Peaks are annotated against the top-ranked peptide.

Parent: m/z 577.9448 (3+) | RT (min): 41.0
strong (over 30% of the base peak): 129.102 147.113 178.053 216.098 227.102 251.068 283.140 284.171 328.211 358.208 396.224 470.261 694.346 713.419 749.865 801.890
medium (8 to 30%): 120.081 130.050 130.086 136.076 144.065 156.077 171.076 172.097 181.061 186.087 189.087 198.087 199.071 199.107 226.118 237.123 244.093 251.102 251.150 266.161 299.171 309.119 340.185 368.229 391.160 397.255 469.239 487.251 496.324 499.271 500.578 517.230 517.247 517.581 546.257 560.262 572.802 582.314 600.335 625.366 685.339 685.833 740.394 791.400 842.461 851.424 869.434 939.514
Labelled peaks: 147.113 = y1, 284.171 = y2, 397.255 = y3, 496.324 = y4, 625.366 = y5, 740.394 = y6, 869.434 = y7, 499.271 = y8++, 572.802 = y9++, 694.346 = y11++, 801.890 = y13++, 130.050 = b1, 129.102 = y1-H2O, 130.086 = y1-NH3, 266.161 = y2-H2O, 851.424 = y7-H2O, 685.339 = y11-H2O++, 685.833 = y11-NH3++, 749.865 = y12-NH3++, 199.071 = b2-H2O, 189.087 = a2, 391.160 = int. NEF, 120.081 = immonium F
Putative peptide: [Acetyl]-SSQNEFKEDEVLHK
Chance of being right: 0.99
Calculated mass: 1730.8111 Da
Error: +0.8 ppm
Matched intensity: 37%
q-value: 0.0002
From protein: Uncharacterized protein (PLOB_00034785, A0ABN8P1V8)
Precursor neutral mass: 1730.813 Da
Order not shown by the fragments: S2-Q3, N4-E5

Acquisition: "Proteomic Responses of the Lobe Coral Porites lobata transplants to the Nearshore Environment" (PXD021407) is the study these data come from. Origin (species): Porites lobata. Recorded for this sample: material: coral fragment; extract: host S9 post-mitochondrial protein fraction, tryptic digest. The proteins had been digested by trypsin. Spectra were acquired by HCD fragmentation; the instrument was Q Exactive.